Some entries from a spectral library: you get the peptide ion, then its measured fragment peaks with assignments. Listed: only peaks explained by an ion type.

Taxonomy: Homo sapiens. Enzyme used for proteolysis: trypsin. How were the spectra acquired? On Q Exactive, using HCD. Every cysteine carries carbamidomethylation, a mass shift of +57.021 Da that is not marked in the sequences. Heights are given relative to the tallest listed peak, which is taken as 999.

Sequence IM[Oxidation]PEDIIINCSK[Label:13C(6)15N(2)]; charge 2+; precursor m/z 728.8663
102.06[127] <imm(E)>;
133.04[227] <imm(C(cam))>;
137.12[212] <y1-H2O>;
155.13[103] <y1>;
197.13[120] <b2-CH4SO>;
242.16[141] <y2>;
261.13[425] <b2>;
342.13[907] <int PED>;
342.20[82] <int DII>;
384.18[62] <y3-H2O>;
402.19[303] <y3>;
455.21[638] <int PEDI>;
499.20[175] <y4-NH3>;
516.23[807] <y4>;
568.30[470] <int PEDII>;
598.80[157] <y10++>;
612.29[82] <y5-NH3>;
629.32[759] <y5>;
681.38[120] <int PEDIII>;
725.37[57] <y6-NH3>;
742.40[535] <y6>;
855.49[184] <y7>;
970.51[341] <y8>;
1099.55[161] <y9>;
1178.59[69] <y10-H2O>;
1196.60[999] <y10>
Est. probability: 99%